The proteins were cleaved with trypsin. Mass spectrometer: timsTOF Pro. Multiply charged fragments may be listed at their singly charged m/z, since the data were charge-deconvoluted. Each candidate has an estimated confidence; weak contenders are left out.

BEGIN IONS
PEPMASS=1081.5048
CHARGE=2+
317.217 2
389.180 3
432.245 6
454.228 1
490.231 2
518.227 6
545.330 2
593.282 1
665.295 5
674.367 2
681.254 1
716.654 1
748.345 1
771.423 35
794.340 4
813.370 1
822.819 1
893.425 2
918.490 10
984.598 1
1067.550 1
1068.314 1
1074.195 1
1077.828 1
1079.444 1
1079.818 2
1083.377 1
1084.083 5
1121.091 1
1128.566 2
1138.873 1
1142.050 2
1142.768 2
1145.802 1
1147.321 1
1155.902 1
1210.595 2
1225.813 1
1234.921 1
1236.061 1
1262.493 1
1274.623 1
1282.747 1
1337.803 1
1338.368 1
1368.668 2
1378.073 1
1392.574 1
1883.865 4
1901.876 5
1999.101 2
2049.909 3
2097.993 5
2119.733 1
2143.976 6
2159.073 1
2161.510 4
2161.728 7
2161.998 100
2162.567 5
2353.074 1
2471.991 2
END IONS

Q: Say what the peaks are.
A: y3 (317.217); y4 (432.245); y5 (545.330); y6 (674.367); y7 (771.423); y8 (918.490); y12 (1368.668); y16 (1901.876); b4 (518.227); b5 (665.295); b6 (794.340); y16-H2O (1883.865); b4-CH4SO (454.228); a4 (490.231); parent (2161.998)

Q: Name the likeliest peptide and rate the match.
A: IM[+15.9949]QEFESDTFFPEIDLGK (99%)

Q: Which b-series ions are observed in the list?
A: b4, b5 and b6.